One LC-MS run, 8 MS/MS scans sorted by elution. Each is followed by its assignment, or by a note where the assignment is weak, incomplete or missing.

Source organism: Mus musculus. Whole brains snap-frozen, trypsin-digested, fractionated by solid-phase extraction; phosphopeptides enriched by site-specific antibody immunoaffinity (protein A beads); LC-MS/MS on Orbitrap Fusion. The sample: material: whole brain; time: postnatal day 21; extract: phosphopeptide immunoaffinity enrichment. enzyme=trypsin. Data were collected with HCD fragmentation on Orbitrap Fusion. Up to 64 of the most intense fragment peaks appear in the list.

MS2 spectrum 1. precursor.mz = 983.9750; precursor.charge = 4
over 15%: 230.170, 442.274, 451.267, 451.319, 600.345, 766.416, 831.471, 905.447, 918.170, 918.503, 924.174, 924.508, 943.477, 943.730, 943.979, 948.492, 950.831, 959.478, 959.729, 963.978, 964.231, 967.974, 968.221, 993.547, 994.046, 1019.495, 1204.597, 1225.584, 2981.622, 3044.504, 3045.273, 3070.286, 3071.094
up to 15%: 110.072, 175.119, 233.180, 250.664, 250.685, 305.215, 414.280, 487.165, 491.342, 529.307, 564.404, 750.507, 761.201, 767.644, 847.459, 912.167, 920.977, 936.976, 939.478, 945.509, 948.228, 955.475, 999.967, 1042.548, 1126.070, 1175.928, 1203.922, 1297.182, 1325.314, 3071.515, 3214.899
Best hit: [+304.2071]-HC[+57.0215]S[+79.9663]EEK[+304.2071]EDEEYM[+15.9949]PIK[+304.2071]NPNQDIYR (weak) or [+304.2071]-HC[+57.0215]SEEK[+304.2071]EDEEY[+79.9663]M[+15.9949]PIK[+304.2071]NPNQDIYR (very weak)
The site of the modification is ambiguous.
Source protein: Peptidyl-prolyl cis-trans isomerase-like 4 (Ppil4, Q9CXG3); Species: Mus musculus
Fragment annotation (first sequence): 175.119 = y1 | 451.267 = y3 | 905.447 = y7 | 1019.495 = y8 | 831.471 = y11^2 | 442.274 = b1 | 414.280 = a1 | 959.478 = prec-H3PO4^4 | 967.974 = prec-CH4SO^4 | 110.072 = imm. H | 305.215 = whole tag | 959.729 = prec-H3PO4^4 isotope | 968.221 = prec-CH4SO^4 isotope

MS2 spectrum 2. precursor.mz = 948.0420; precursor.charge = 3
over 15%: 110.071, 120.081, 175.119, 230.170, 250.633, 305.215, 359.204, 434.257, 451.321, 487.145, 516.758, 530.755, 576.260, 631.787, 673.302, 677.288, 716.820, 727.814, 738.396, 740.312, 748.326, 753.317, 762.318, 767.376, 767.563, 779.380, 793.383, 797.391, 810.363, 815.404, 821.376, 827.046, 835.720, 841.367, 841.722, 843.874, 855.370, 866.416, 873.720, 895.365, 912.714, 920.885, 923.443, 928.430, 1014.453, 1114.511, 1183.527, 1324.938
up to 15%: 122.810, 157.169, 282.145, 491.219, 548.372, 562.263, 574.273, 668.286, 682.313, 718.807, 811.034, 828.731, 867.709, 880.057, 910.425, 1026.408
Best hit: [+304.2071]-EC[+57.0215]SEFGHSDTC[+57.0215]WM[+15.9949]PGQSS[+79.9663]PSR (moderate) or [+304.2071]-EC[+57.0215]SEFGHSDTC[+57.0215]WM[+15.9949]PGQS[+79.9663]SPSR (very weak) or [+304.2071]-EC[+57.0215]SEFGHSDTC[+57.0215]W[+15.9949]MPGQS[+79.9663]SPSR (very weak)
The site of the modification is ambiguous.
Source protein: Protocadherin 1 (Pcdh1, F7BJK1); Species: Mus musculus
Fragment annotation (first sequence): 175.119 = y1 | 359.204 = y3 | 895.365 = y8 | 434.257 = b1 | 810.363 = b4 | 1014.453 = b6 | 576.260 = b7^2 | 677.288 = b9^2 | 727.814 = b10^2 | 797.391 = y8-H3PO4 | 668.286 = b9-H2O^2 | 718.807 = b10-H2O^2 | 110.071 = imm. H | 120.081 = imm. F | 305.215 = whole tag

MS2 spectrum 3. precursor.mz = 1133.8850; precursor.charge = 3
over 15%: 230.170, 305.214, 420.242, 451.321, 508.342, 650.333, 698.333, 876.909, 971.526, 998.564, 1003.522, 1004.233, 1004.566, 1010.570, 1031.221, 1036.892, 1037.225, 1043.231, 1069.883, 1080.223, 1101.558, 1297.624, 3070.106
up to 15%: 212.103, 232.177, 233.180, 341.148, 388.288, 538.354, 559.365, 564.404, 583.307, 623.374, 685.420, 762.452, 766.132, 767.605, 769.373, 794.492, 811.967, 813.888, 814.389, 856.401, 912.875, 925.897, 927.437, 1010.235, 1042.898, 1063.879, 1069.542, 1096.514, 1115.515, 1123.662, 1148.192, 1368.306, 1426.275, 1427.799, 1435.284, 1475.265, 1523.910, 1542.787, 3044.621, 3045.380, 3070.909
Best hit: [+304.2071]-DYNAS[+79.9663]ASTISPPSSM[+15.9949]EEDK[+304.2071]FSK[+304.2071] (weak) or [+304.2071]-DYNASASTIS[+79.9663]PPSSM[+15.9949]EEDK[+304.2071]FSK[+304.2071] (very weak) or [+304.2071]-DYNASAS[+79.9663]TISPPSSM[+15.9949]EEDK[+304.2071]FSK[+304.2071] (very weak)
The site of the modification is ambiguous.
Source protein: Microtubule-associated protein 1B (Map1b, P14873); Species: Mus musculus
Fragment annotation (first sequence): 451.321 = y1 | 538.354 = y2 | 685.420 = y3 | 559.365 = y4^2 | 1003.522 = y12^2 | 420.242 = b1 | 583.307 = b2 | 971.526 = y12-CH4SO^2 | 1096.514 = b8-H3PO4 | 305.214 = whole tag

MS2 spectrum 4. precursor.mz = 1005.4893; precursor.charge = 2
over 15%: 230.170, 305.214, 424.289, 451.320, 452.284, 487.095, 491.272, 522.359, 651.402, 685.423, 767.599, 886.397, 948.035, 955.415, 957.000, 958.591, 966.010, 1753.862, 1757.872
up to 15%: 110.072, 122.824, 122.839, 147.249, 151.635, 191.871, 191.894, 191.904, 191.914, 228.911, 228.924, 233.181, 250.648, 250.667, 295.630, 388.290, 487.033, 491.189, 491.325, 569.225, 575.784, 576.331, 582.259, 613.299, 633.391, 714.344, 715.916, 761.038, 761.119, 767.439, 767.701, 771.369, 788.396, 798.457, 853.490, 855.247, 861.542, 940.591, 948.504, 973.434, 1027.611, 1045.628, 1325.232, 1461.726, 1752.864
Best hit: [+304.2071]-FC[+57.0215]TGDS[+79.9663]PPLEAK[+304.2071] (moderate) or [+304.2071]-FC[+57.0215]T[+79.9663]GDSPPLEAK[+304.2071] (very weak)
The site of the modification is ambiguous.
Source protein: Ankyrin repeat domain-containing protein SOWAHC (Sowahc, Q8C0J6); Species: Mus musculus
Fragment annotation (first sequence): 451.320 = y1 | 522.359 = y2 | 651.402 = y3 | 861.542 = y5 | 958.591 = y6 | 452.284 = b1 | 633.391 = y3-H2O | 940.591 = y6-H2O | 1027.611 = y7-H3PO4 | 424.289 = a1 | 305.214 = whole tag

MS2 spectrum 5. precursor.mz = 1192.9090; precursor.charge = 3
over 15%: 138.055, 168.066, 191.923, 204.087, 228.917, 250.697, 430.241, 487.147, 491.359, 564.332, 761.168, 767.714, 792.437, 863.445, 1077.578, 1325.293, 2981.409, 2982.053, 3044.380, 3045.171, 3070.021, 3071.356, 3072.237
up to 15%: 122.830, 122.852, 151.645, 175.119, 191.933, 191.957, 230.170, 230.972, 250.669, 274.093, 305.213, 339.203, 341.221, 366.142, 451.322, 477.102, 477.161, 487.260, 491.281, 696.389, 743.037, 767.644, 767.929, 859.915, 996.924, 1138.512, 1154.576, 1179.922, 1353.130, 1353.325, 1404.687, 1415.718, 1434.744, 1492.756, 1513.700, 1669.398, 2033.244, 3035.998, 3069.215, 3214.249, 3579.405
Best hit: [+304.2071]-GTTPSDLTPDDSPLQSFPASPTST[+79.9663]PPPAPASR (very weak) or [+304.2071]-GTTPSDLTPDDSPLQSFPAS[+79.9663]PTSTPPPAPASR (very weak) or [+304.2071]-GTTPSDLTPDDSPLQSFPASPTS[+79.9663]TPPPAPASR (very weak) or [+304.2071]-GTTPSDLTPDDSPLQSFPASPT[+79.9663]STPPPAPASR (very weak)
The site of the modification is ambiguous.
Source protein: Junctophilin-3 (Jph3, Q9ET77); Species: Mus musculus
Fragment annotation (first sequence): 175.119 = y1 | 430.241 = y4 | 792.437 = y8 | 1513.700 = y15 | 564.332 = b3 | 863.445 = b6 | 1077.578 = b8 | 1404.687 = b11 | 339.203 = int. PLQ | 305.213 = whole tag

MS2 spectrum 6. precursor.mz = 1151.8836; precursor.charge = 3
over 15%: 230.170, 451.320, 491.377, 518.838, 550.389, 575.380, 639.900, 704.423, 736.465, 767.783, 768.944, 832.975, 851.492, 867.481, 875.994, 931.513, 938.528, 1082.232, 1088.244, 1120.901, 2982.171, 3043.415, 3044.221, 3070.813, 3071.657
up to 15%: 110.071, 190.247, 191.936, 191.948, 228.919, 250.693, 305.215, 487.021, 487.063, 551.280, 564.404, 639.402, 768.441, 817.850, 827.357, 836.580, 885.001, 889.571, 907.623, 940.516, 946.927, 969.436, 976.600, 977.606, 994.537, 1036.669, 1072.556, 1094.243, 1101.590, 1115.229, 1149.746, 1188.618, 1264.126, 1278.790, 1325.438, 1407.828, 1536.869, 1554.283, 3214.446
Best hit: [+304.2071]-MDETGMVHC[+57.0215]DT[+79.9663]AVGTPDYISPEVLK[+304.2071] (moderate) or [+304.2071]-MDETGMVHC[+57.0215]DTAVGTPDY[+79.9663]ISPEVLK[+304.2071] (very weak) or [+304.2071]-MDETGMVHC[+57.0215]DTAVGT[+79.9663]PDYISPEVLK[+304.2071] (very weak)
The site of the modification is ambiguous.
Source protein: Rho-associated protein kinase 2 (Rock2, P70336); Species: Mus musculus
Fragment annotation (first sequence): 451.320 = y1 | 564.404 = y2 | 889.571 = y5 | 976.600 = y6 | 551.280 = b2 | 969.436 = b6 | 938.528 = y15-H3PO4^2 | 817.850 = b12-H3PO4^2 | 110.071 = imm. H | 305.215 = whole tag | 977.606 = y6 isotope

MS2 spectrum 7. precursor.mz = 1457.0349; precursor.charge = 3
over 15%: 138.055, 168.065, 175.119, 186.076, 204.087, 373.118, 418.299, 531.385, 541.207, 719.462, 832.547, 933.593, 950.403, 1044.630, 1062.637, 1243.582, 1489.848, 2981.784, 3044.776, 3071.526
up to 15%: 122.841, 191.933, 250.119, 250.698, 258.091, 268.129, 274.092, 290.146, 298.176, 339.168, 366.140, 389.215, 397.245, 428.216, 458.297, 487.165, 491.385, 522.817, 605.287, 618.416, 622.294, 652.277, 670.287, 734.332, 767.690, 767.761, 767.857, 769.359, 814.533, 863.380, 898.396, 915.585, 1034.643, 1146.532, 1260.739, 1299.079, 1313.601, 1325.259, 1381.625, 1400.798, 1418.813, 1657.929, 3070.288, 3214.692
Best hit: [+304.2071]-LLSTITEPTSAAPAPC[+57.0215]DPSLVEETSSS[+79.9663]PPVSEESEVDR (weak) or [+304.2071]-LLSTITEPTSAAPAPC[+57.0215]DPSLVEETS[+79.9663]SSPPVSEESEVDR (very weak) or [+304.2071]-LLSTITEPTSAAPAPC[+57.0215]DPS[+79.9663]LVEETSSSPPVSEESEVDR (very weak) or [+304.2071]-LLSTITEPTSAAPAPC[+57.0215]DPSLVEET[+79.9663]SSSPPVSEESEVDR (very weak)
The site of the modification is ambiguous.
Fragment annotation (first sequence): 175.119 = y1 | 290.146 = y2 | 389.215 = y3 | 605.287 = y5 | 734.332 = y6 | 863.380 = y7 | 950.403 = y8 | 1146.532 = y10 | 1243.582 = y11 | 622.294 = y11^2 | 418.299 = b1 | 531.385 = b2 | 618.416 = b3 | 719.462 = b4 | 832.547 = b5 | 933.593 = b6 | 1062.637 = b7 | 1260.739 = b9 | 1418.813 = b11 | 1489.848 = b12 | 1657.929 = b14 | 814.533 = b5-H2O | 915.585 = b6-H2O | 1044.630 = b7-H2O | 1400.798 = b11-H2O | 1034.643 = a7 | 258.091 = int. PC[+57.0215] | 298.176 = int. PSL | 373.118 = int. PC[+57.0215]D | 397.245 = int. PSLV | 428.216 = int. PTSAA | 541.207 = int. PAPC[+57.0215]D | 670.287 = int. PC[+57.0215]DPSL

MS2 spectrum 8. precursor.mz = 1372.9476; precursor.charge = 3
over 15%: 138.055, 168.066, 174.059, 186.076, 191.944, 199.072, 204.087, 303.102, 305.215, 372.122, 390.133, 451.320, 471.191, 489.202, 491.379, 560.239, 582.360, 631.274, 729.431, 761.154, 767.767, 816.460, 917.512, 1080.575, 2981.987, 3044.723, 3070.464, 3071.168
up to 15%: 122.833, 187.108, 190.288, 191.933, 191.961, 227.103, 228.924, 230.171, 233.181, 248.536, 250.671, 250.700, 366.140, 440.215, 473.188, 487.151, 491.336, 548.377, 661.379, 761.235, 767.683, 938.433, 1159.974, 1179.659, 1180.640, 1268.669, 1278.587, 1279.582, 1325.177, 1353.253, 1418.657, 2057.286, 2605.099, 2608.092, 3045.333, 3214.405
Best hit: [+42.0106]-MESVAAESS[+79.9663]PALENEHFQETPESNNSVYTSFMK[+304.2071] (very weak) or [+42.0106]-MESVAAESSPALENEHFQET[+79.9663]PESNNSVYTSFMK[+304.2071] (very weak) or [+42.0106]-MESVAAESSPALENEHFQETPESNNS[+79.9663]VYTSFMK[+304.2071] (very weak) or [+42.0106]-MESVAAESSPALENEHFQETPES[+79.9663]NNSVYTSFMK[+304.2071] (very weak)
The site of the modification is ambiguous.
Fragment annotation (first sequence): 451.320 = y1 | 582.360 = y2 | 729.431 = y3 | 816.460 = y4 | 917.512 = y5 | 1080.575 = y6 | 174.059 = b1 | 303.102 = b2 | 390.133 = b3 | 489.202 = b4 | 560.239 = b5 | 631.274 = b6 | 372.122 = b3-H2O | 471.191 = b4-H2O | 187.108 = int. SV | 227.103 = int. PE | 305.215 = whole tag